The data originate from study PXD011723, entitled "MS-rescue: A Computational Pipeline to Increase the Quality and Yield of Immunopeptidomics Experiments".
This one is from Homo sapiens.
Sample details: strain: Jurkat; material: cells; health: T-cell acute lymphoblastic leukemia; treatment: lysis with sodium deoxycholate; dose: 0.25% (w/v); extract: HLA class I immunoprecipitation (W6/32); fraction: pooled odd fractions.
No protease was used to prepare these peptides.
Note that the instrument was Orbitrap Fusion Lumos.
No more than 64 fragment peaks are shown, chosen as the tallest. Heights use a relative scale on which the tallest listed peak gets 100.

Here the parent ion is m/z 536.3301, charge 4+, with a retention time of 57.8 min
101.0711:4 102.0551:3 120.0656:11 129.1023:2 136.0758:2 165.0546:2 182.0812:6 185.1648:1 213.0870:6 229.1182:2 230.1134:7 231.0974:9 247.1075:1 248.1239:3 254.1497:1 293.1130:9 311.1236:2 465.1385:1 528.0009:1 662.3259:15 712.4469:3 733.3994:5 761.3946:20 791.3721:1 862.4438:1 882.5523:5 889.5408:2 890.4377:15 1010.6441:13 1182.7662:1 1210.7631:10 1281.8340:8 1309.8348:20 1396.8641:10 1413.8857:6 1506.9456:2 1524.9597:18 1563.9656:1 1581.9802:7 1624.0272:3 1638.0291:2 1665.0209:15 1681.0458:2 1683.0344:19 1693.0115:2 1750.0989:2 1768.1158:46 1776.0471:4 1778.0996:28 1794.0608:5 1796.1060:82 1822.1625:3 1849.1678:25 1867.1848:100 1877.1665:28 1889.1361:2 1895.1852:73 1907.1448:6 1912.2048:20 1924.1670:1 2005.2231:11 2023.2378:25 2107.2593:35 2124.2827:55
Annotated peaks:
* 101.0711 = immonium Q
* 102.0551 = y1-H2O
* 120.0656 = y1
* 230.1134 = y2-H2O
* 231.0974 = y2-NH3
* 248.1239 = y2
* 528.0009 = b15(3+)
* 712.4469 = b6
* 882.5523 = b8
* 1010.6441 = b9
* 1182.7662 = a11
* 1210.7631 = b11
* 1281.8340 = a12
* 1309.8348 = b12
* 1396.8641 = b13
* 1506.9456 = b14-H2O
* 1524.9597 = b14
* 1563.9656 = b15-H2O
* 1581.9802 = b15
* 1665.0209 = b16-H2O
* 1683.0344 = b16
* 1768.1158 = a17
* 1778.0996 = b17-H2O
* 1796.1060 = b17
* 1867.1848 = a18
* 1877.1665 = b18-H2O
* 1895.1852 = b18
* 2005.2231 = b19-H2O
* 2023.2378 = b19
Peptide call: NSRIKLGLKSLVSKGTLVQT (prob. 50%); NSRIKLGIKSLVSKGTLVQT (prob. 50%)
I/L variants: identical fragment masses.
Precursor neutral mass: 2141.291 Da